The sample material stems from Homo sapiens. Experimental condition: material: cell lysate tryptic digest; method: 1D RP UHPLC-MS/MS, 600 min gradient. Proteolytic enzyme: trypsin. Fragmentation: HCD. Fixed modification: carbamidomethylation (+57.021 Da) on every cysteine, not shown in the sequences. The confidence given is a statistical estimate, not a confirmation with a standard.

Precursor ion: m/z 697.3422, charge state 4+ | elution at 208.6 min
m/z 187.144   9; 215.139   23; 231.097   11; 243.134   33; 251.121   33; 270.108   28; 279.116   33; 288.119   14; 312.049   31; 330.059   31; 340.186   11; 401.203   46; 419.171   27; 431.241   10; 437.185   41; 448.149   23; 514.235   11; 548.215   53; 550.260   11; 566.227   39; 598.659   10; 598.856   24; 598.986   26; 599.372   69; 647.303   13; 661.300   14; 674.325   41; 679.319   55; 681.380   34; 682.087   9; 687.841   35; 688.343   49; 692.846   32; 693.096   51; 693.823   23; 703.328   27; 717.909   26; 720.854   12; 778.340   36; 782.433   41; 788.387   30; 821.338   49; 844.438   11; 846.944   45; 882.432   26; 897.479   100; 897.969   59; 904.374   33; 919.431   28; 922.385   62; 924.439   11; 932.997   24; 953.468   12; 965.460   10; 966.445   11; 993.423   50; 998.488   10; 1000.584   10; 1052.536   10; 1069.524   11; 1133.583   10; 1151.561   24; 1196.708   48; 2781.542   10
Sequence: (carb)-VYREDDTATEETHPVSWKPEIIK
ID confidence: highly likely
Mods: carbamylation on the N-terminus; Elemental formula: C123H188N32O42; Precursor mass error: -5.8 ppm; Intensity explained: 40%; From protein: Pleiotropic regulator 1 (PLRG1, O43660); Location: 488-510; Organism: Homo sapiens; Measured neutral mass: 2785.340 Da
Peak identities: {"187.144": "y3 2+", "270.108": "internal DTA-H2O", "288.119": "internal DTA", "340.186": "internal PEI", "598.659": "y15 3+", "598.856": "y10 2+", "599.372": "y5", "692.846": "precursor-H2O 4+", "693.096": "precursor-NH3 4+", "717.909": "y12 2+", "782.433": "y13 2+", "821.338": "b6", "846.944": "y14 2+", "897.479": "y15 2+", "904.374": "b7-H2O", "922.385": "b7", "932.997": "y16 2+", "993.423": "b8", "1000.584": "y8", "1196.708": "y10"}